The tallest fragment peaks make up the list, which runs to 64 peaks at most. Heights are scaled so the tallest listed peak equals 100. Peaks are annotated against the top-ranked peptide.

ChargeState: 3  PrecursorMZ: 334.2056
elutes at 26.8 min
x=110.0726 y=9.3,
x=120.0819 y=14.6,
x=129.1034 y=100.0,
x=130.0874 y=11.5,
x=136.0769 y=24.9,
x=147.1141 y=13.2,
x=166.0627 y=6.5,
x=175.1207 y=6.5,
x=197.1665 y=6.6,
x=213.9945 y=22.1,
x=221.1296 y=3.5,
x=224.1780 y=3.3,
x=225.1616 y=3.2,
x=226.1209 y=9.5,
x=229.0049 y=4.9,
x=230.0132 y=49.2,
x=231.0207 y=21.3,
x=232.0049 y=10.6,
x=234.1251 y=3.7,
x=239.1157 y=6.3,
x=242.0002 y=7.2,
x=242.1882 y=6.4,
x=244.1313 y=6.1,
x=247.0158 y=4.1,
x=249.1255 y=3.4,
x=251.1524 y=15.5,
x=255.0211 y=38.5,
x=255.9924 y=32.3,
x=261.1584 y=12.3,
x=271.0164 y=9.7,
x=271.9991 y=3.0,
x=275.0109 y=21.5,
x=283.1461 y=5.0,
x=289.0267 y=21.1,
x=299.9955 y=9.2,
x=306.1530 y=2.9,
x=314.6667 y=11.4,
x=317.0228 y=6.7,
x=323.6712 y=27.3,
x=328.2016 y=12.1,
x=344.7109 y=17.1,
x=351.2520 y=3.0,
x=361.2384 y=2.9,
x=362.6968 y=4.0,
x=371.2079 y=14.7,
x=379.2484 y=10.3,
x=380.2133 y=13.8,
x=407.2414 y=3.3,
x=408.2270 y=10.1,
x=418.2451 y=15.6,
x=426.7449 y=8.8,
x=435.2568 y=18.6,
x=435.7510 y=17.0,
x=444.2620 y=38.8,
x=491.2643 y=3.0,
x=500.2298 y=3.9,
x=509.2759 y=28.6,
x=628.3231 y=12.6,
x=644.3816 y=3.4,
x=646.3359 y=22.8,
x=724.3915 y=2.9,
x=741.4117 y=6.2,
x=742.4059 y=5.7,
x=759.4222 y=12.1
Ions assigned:
147.1141 → y1 +K
261.1584 → y2 +N
408.2270 → y3 +F
509.2759 → y4 +T
646.3359 → y5 +H
323.6712 → y5 2+
759.4222 → y6 +I
380.2133 → y6 2+
444.2620 → y7 2+ +K
242.1882 → b2 +IK
129.1034 → y1-H2O
130.0874 → y1-NH3
244.1313 → y2-NH3
491.2643 → y4-H2O
628.3231 → y5-H2O
314.6667 → y5-H2O 2+
741.4117 → y6-H2O
371.2079 → y6-H2O 2+
435.2568 → y7-H2O 2+
435.7510 → y7-NH3 2+
224.1780 → b2-H2O
225.1616 → b2-NH3
328.2016 → precursor-H2O 3+
379.2484 → int KIH
500.2298 → int HTFN
110.0726 → imm(H)
120.0819 → imm(F)
Peptide call: IKIHTFNK (confident)
Modified residues: none | Molecular formula: C47H77N13O11 | Monoisotopic mass: 999.5866 Da | Matched intensity: 51% | Taxon: Homo sapiens

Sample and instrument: Material from Homo sapiens was analysed. The protease used was trypsin. Fragmented using HCD.